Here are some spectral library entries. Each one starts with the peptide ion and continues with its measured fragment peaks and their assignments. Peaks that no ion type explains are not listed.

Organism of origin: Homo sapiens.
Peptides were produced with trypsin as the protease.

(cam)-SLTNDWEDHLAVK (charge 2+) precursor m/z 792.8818
(359.190,26) [b3]
(430.293,37) [y4]
(665.369,40) [y6-NH3]
(682.391,27) [y6]
(720.856,30) [y12^2+]
(774.340,18) [b6]
(783.887,100) [parent-H2O^2+]
(997.488,22) [y8]
(1094.530,8) [y9-H2O]
(1112.531,77) [y9]
(1327.617,66) [y11]
Assignment confidence: 85%

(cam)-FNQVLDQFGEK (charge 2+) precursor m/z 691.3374
(319.139,76) [b2]
(447.196,53) [b3]
(480.245,37) [y4]
(546.269,32) [b4]
(608.297,22) [y5]
(723.329,41) [y6]
(836.411,100) [y7]
(935.479,80) [y8]
(1046.506,17) [y9-NH3]
(1063.526,20) [y9]
(1064.525,22) [y9 M+1]
(1177.581,56) [y10]
Assignment confidence: 90%